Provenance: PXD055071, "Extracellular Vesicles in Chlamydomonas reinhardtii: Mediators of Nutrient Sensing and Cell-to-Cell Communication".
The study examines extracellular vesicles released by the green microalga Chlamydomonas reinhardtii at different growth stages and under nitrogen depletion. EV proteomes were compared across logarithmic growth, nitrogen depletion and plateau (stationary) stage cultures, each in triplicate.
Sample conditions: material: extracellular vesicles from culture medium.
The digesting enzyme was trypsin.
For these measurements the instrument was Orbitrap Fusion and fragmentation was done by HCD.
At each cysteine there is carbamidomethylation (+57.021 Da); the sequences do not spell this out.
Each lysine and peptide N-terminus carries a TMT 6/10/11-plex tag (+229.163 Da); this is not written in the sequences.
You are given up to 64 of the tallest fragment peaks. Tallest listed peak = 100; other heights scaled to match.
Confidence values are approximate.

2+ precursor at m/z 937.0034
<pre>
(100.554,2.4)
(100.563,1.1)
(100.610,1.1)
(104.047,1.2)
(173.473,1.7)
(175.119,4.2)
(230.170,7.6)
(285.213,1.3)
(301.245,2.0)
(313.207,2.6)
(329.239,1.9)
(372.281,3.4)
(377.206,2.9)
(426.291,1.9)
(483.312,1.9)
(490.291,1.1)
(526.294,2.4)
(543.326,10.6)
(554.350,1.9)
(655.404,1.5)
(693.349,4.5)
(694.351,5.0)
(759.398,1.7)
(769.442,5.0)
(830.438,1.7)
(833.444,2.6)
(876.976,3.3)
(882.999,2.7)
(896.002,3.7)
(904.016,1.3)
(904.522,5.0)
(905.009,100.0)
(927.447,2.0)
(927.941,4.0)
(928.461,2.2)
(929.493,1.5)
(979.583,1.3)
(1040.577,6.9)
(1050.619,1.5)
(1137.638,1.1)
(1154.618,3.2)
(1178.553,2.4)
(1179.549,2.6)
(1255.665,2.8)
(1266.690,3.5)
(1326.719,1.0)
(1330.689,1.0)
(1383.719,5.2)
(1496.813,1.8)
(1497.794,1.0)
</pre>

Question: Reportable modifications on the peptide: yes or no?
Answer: Yes. Reportable: oxidation on M1.

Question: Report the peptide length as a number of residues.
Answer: The peptide has 16 residues.

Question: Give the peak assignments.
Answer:
175.119: y1+ +R
543.326: y5+
759.398: y7+ +SE
830.438: y8+ +A
1040.577: y10+ +PL
1154.618: y11+ +N
1255.665: y12+ +T
1383.719: y14+ +GA
1496.813: y15+ +I
377.206: b1+ +M(+15.99)
490.291: b2+ +I
833.444: b6+
1330.689: b11+
526.294: y5-NH3+
426.291: b2-CH4SO+
483.312: b3-CH4SO+
554.350: b4-CH4SO+
769.442: b6-CH4SO+
979.583: b8-CH4SO+
1050.619: b9-CH4SO+
1266.690: b11-CH4SO+
905.009: parent-CH4SO++
230.170: intact tag

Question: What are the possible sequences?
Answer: M(+15.99)IGATNPLASEPGTIR
Confidence: confident

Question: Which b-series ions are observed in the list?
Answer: b1, b2, b6 and b11.

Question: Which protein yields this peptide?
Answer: Nucleoside diphosphate kinase (CHLRE_07g325734v5, A0A2K3DJF1), residues 101 to 116; number of other genes with the same peptide: 1.

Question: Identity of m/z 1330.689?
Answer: What appears at m/z 1330.689 is b11+, namely the first 11 residues (MIGATNPLASE), charge 1+.